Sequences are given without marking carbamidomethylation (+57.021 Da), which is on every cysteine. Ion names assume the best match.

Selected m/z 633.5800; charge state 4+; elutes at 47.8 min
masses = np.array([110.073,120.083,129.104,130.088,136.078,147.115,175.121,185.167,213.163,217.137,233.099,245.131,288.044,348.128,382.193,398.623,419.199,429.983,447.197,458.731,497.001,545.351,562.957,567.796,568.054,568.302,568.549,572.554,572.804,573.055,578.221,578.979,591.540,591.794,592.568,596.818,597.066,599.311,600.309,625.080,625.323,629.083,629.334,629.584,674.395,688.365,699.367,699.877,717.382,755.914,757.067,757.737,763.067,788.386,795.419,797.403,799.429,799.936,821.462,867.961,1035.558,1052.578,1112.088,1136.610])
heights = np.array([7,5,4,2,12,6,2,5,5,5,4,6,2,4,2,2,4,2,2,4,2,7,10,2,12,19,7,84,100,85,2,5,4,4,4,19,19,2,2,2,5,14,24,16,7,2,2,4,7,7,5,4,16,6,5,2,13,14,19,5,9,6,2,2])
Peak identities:
110.073 Imm-H
120.083 Imm-F
129.104 y1-H2O
130.088 y1-NH3
136.078 Imm-Y
147.115 y1
217.137 a2
245.131 b2
382.193 b3
458.731 b8-H2O²⁺
567.796 b10²⁺
572.554 y19⁴⁺
572.804 y19⁴⁺+i
573.055 y19⁴⁺+2i
578.979 y14³⁺
596.818 y20⁴⁺
597.066 y20⁴⁺+i
599.311 y9²⁺
629.083 precursor-H2O⁴⁺
629.334 precursor-NH3⁴⁺
629.584 precursor-NH3⁴⁺+i
688.365 y17³⁺
699.367 y11²⁺
717.382 y18³⁺
755.914 y12²⁺
763.067 y19³⁺
795.419 y20³⁺
797.403 b7
799.429 y13²⁺
799.936 y13²⁺+i
867.961 y14²⁺
Putative IDs:
* FPHSNLTHSLSLPWRPSTYYK [99%]
Modifications: none
Molecular formula: C119H171N31O31
Theoretical neutral mass: 2530.2757 Da
Precursor error: +6.0 ppm
Matched intensity: 74%
Backbone bonds with an ion: 10 of 20
Neutral mass: 2530.291 Da

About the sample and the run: The sample comes from Homo sapiens. Digestion of the proteins employed trypsin. Precursors were fragmented using HCD.